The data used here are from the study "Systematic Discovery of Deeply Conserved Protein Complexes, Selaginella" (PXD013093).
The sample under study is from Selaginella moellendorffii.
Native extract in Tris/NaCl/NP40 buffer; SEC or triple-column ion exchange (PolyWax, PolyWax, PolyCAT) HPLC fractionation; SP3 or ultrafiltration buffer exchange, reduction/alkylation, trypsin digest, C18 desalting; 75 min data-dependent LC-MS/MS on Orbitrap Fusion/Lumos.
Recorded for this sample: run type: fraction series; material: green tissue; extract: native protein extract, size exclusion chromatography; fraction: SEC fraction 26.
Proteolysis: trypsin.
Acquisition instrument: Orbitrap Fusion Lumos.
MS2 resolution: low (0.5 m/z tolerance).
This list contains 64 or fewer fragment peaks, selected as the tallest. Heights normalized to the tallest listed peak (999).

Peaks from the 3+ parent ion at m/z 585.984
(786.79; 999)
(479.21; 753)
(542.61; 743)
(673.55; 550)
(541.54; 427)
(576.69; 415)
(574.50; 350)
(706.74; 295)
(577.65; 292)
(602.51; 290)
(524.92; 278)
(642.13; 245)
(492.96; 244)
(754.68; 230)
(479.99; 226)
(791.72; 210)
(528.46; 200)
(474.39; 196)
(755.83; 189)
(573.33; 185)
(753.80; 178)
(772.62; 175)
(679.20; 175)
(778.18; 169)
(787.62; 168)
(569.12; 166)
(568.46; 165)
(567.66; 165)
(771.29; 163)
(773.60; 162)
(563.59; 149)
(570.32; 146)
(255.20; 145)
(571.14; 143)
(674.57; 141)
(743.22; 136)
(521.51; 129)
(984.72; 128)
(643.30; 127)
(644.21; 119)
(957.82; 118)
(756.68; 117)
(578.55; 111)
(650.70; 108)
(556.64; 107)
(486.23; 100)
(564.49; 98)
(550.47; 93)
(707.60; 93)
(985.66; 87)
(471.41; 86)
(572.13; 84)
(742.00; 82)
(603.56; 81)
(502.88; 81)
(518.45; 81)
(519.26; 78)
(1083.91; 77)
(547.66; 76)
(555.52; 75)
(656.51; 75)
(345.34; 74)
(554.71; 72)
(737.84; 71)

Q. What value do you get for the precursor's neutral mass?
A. 1754.930 Da, which is the difference m/z − 1.00728 multiplied by 3.

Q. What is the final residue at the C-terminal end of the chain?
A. R = arginine.

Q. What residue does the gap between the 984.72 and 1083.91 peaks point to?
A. A difference of 99.19 is observed; it matches valine (V), residue mass 99.07.

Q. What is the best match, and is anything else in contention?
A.
#1 AISQAIRDEVAQEVAR - 99%

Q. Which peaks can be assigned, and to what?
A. 345.34 [y3] | 471.41 [b5] | 474.39 [y4] | 492.96 [b9²⁺] | 524.92 [y14³⁺] | 542.61 [b10²⁺] | 569.12 [b11-H2O²⁺] | 602.51 [y5] | 603.56 [y5 isotope] | 642.13 [b12²⁺] | 656.51 [y6-NH3] | 673.55 [y6] | 674.57 [y6 isotope] | 679.20 [y12²⁺] | 706.74 [b13²⁺] | 743.22 [y13²⁺] | 772.62 [y7] | 786.79 [y14²⁺] | 791.72 [b15²⁺] | 984.72 [b9] | 985.66 [b9 isotope] | 1083.91 [b10]

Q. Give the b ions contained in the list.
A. b5, b9, b10, b12, b13 and b15.

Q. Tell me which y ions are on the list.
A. y3, y4, y5, y6, y7, y12, y13 and y14.

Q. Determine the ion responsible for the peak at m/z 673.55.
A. Peak m/z 673.55 -> y6: the last 6 residues (AQEVAR), charge 1+.